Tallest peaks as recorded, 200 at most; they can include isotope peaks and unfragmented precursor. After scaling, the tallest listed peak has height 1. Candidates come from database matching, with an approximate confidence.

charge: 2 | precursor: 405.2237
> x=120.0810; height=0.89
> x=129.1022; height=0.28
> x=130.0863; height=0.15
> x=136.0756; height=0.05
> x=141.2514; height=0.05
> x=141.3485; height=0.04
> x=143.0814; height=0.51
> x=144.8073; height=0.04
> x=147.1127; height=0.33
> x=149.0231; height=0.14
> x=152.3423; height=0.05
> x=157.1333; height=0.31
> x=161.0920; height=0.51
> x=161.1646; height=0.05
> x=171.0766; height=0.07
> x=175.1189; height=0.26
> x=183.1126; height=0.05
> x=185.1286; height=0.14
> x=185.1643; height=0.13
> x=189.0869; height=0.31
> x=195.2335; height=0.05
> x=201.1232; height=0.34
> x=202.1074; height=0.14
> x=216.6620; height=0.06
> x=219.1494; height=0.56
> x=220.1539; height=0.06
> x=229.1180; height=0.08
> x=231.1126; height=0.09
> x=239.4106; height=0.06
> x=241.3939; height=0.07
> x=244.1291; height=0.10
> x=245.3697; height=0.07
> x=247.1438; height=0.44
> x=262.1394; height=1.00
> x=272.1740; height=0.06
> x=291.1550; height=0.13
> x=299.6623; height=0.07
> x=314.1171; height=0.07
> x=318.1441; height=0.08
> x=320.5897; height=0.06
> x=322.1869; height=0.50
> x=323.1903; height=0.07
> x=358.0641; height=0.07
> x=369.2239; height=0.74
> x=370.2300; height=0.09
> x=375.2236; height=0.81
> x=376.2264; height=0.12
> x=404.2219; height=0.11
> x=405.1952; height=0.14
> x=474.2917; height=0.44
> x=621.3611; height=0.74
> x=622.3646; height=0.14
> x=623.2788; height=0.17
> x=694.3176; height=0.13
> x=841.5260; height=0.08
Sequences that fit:
* STFVIDK (99%)
Formula: C37H60N8O12 | Calculated monoisotopic mass: 808.4331 Da | Explained intensity: 60% | Bond coverage: 5 of 6 | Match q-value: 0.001 | Source protein: thioredoxin-dependent peroxiredoxin (THSYN_07240, A0A2K8U5D4) | Residues: 121-127
Fragment assignments:
147.1127: y1+ +K
262.1394: y2+ +D
375.2236: y3+ +I
474.2917: y4+ +V
621.3611: y5+ +F
189.0869: b2+ +ST
129.1022: y1-H2O+
130.0863: y1-NH3+
244.1291: y2-H2O+
171.0766: b2-H2O+
318.1441: b3-H2O+
161.0920: a2+
201.1232: internal ID-CO
219.1494: internal FV-CO
229.1180: internal ID
247.1438: internal FV
120.0810: imm(F)
220.1539: internal FV-CO isotope
376.2264: y3+ isotope
622.3646: y5+ isotope

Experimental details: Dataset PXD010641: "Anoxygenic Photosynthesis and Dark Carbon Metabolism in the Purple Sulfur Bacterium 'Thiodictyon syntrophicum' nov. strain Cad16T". The sample was prepared from Candidatus Thiodictyon syntrophicum str. Cad16. Sample details: strain: Cad16T; genome: GCA_002813775.1; material: cells from in situ dialysis bag culture; medium: autotrophic Pfennig's medium II; setting: Lake Cadagno chemocline, in situ. The enzyme used for digestion was trypsin. Instrument: Q Exactive, HCD.